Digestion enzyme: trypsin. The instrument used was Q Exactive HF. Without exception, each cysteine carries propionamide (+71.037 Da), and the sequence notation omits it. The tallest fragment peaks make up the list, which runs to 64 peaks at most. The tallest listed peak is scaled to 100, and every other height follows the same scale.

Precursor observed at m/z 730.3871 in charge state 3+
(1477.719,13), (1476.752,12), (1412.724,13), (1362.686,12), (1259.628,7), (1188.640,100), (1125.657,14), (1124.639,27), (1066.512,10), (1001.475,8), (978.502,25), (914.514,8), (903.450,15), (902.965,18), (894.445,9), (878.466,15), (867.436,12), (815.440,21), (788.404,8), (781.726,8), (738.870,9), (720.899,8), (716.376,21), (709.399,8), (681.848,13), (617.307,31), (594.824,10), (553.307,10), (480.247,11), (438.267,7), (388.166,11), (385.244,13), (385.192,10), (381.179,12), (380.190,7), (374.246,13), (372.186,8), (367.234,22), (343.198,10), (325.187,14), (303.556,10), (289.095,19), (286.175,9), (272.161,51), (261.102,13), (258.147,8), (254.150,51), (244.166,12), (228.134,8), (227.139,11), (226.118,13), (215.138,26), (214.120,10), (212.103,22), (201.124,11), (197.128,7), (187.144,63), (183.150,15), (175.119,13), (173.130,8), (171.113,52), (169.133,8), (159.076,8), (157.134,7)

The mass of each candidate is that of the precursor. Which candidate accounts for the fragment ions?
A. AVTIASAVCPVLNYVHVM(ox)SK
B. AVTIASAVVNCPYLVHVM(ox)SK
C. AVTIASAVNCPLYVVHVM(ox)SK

C fits best. How many b and y ions match? 13 for A, 13 for B and 17 for C.

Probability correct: 99%
Peak labels:
  159.076 int AS
  171.113 b2
  173.130 int VT-CO
  187.144 int TI-CO
  197.128 int TI-H2O
  201.124 int VT
  214.120 int VN
  215.138 int TI
  244.166 a3
  254.150 b3-H2O
  261.102 int NC-CO
  272.161 b3
  286.175 int TIA
  289.095 int NC
  343.198 int IASA
  367.234 b4-H2O
  372.186 int SAVN
  381.179 y3
  385.192 int CPL
  385.244 b4
  388.166 int VNC
  438.267 b5-H2O
  480.247 y4
  553.307 y5-CH4SO
  594.824 y10 2+
  617.307 y5
  681.848 y11 2+
  709.399 int PLYVVH
  716.376 y6
  738.870 y12 2+
  788.404 y13 2+
  815.440 y7
  867.436 y15 2+
  894.445 y16-NH3 2+
  902.965 y16 2+
  978.502 y8
  1124.639 y10-CH4SO
  1188.640 y10
  1362.686 y11
  1412.724 y12-CH4SO